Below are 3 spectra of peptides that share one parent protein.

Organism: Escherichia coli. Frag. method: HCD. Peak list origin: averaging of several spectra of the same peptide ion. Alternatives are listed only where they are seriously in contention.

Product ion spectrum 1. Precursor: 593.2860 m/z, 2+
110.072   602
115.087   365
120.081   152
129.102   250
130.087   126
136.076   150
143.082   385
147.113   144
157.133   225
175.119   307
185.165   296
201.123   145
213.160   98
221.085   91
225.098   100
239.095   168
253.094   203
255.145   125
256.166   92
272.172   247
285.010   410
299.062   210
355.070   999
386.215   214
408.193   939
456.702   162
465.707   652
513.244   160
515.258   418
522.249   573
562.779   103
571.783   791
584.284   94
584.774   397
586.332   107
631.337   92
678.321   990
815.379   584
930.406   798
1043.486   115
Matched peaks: y1+ = 175.119; y2+ = 272.172; y3+ = 386.215; y4+ = 515.258; y5+ = 678.321; y6+ = 815.379; y6++ = 408.193; y7+ = 930.406; y7++ = 465.707; y8+ = 1043.486; y8++ = 522.249; b1+ = 143.082; b2+ = 256.166; y2-NH3+ = 255.145; y7-H2O++ = 456.702; y8-H2O++ = 513.244; a1+ = 115.087; p-H2O++ = 584.284; p-NH3++ = 584.774; internal DH-CO = 225.098; internal DH = 253.094; Imm-H = 110.072; Imm-Y = 136.076
Call: [+43.0058]-VIDHYENPR 0.99

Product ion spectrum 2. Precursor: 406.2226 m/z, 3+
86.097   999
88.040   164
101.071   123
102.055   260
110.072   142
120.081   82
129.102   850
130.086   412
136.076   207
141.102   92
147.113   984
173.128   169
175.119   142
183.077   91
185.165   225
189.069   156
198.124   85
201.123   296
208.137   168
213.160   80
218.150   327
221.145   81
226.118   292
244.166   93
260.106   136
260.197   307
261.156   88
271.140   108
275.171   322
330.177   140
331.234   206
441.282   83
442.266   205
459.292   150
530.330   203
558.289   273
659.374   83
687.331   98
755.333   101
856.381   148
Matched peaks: y1+ = 147.113; y2+ = 260.197; y3+ = 331.234; y4+ = 459.292; y5+ = 530.330; y6+ = 659.374; b3+ = 330.177; b5+ = 558.289; b6+ = 687.331; y1-H2O+ = 129.102; y1-NH3+ = 130.086; y4-H2O+ = 441.282; y4-NH3+ = 442.266; internal AQA = 271.140; Imm-L/I = 86.097; Imm-D = 88.040; Imm-Q = 101.071; Imm-E = 102.055
Call: GKS[+57.0215]LDEAQAIK 0.99

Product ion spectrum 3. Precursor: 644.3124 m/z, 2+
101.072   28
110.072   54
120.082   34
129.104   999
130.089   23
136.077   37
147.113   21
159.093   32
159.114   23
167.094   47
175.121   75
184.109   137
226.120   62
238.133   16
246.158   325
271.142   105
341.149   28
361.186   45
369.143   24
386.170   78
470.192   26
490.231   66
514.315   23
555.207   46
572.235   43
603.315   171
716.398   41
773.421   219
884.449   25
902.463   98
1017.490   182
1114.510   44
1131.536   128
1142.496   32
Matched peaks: y1+ = 175.121; y2+ = 246.158; y3+ = 361.186; y4+ = 490.231; y5+ = 603.315; y6+ = 716.398; y7+ = 773.421; y8+ = 902.463; y9+ = 1017.490; y10+ = 1131.536; b2+ = 271.142; b3+ = 386.170; b5+ = 572.235; y8-H2O+ = 884.449; y10-NH3+ = 1114.510; b3-NH3+ = 369.143; b5-NH3+ = 555.207; a1+ = 129.104
Call: [+57.0215]-VNDEGIIEDAR 0.99

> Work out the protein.
Iron-sulfur cluster assembly scaffold protein IscU (iscU, P0ACD4).

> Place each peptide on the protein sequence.
VIDHYENPR (7-15), VNDEGIIEDAR (47-57), GKSLDEAQAIK (79-89).

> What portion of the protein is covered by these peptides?
31 of 128 residues; coverage 24%.